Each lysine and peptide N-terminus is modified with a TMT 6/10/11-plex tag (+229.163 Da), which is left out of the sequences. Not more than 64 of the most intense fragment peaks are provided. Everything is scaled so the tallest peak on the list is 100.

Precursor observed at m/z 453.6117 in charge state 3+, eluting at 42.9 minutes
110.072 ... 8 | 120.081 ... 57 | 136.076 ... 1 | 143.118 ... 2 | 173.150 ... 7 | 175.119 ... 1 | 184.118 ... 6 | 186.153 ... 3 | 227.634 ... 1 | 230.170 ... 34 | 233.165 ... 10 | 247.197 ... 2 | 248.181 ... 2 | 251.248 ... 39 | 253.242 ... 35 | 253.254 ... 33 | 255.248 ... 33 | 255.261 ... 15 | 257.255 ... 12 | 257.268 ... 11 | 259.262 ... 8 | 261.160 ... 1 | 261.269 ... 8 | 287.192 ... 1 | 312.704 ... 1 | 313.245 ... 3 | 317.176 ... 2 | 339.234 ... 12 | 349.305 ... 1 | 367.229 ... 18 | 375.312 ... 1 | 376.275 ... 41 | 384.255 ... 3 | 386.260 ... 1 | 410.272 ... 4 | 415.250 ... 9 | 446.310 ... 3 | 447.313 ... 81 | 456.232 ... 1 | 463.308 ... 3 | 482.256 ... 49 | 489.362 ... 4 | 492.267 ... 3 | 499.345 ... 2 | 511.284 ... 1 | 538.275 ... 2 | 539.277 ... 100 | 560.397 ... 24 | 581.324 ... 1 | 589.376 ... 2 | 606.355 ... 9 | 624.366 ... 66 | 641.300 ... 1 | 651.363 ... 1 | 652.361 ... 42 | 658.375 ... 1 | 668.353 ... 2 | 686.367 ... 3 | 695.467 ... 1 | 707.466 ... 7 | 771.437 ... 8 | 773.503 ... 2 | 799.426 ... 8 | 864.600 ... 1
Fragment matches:
mz,ion
376.275,y1 +K
447.313,y2 +A
560.397,y3 +I
707.466,y4 +F
367.229,b1 +H
184.118,b1^2
482.256,b2 +D
539.277,b3 +G
652.361,b4 +I
799.426,b5 +F
339.234,a1
511.284,a3
624.366,a4
771.437,a5
233.165,IF-CO internal
261.160,IF internal
110.072,immonium H
120.081,immonium F
230.170,intact tag
What it could be:
1. HDGIFIAK: very strong
Modified residues: only the fixed ones | Calculated mass: 1357.8124 Da | Precursor error: +0.7 ppm | Matched intensity: 67% | Bonds covered: 7 of 7 | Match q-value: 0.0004

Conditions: organism=Lathyrus oleraceus subsp. oleraceus. Conditions of this sample: material: seed protein isolate. Digested with trypsin. Instrument for these spectra: Q Exactive.